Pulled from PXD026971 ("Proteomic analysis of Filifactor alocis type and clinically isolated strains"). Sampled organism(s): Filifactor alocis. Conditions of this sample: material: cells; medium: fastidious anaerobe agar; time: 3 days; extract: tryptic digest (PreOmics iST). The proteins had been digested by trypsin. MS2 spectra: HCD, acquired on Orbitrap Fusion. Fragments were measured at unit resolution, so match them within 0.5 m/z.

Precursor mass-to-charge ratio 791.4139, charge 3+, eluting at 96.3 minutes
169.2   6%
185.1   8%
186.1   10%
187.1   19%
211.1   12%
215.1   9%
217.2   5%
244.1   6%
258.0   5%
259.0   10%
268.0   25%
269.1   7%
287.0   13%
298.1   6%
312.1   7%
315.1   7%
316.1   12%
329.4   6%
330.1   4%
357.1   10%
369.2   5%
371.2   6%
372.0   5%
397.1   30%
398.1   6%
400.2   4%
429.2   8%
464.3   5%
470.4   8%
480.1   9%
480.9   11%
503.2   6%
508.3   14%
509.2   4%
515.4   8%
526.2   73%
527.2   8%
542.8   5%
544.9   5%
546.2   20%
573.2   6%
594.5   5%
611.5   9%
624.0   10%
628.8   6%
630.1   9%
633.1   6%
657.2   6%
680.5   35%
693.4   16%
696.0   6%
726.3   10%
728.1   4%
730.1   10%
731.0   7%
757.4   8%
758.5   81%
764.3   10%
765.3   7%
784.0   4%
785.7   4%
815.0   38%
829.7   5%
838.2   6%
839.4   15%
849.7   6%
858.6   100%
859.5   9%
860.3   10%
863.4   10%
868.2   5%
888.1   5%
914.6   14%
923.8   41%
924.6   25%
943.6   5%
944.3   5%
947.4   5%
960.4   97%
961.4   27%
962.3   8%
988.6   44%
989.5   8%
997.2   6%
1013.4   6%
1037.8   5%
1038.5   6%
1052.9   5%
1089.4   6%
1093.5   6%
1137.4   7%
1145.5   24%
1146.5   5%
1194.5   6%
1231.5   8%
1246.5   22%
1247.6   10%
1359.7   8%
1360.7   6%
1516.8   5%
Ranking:
1) LN[Ammonia-loss]GEEMSIGVITGKPVAFGGSLGR | 70%
2) something unlisted | 30%
Peak assignments: 211.1 (b2+); 215.1 (y2-NH3+); 268.0 (b3+); 397.1 (b4+); 398.1 (b4+ isotope); 480.9 (y10++); 526.2 (b5+); 527.2 (b5+ isotope); 546.2 (y6+); 573.2 (y12++); 624.0 (y13++); 657.2 (b6+); 680.5 (y14++); 693.4 (y7+); 726.3 (b7-H2O+); 730.1 (y15++); 758.5 (y16++); 764.3 (y8+); 815.0 (y17++); 839.4 (b8-H2O+); 858.6 (y18++); 863.4 (y9+); 923.8 (y19++); 960.4 (y10+); 961.4 (y10+ isotope); 988.6 (y20++); 1013.4 (b10+); 1052.9 (y21++); 1145.5 (y12+); 1146.5 (y12+ isotope); 1246.5 (y13+); 1247.6 (y13+ isotope); 1359.7 (y14+); 1360.7 (y14+ isotope)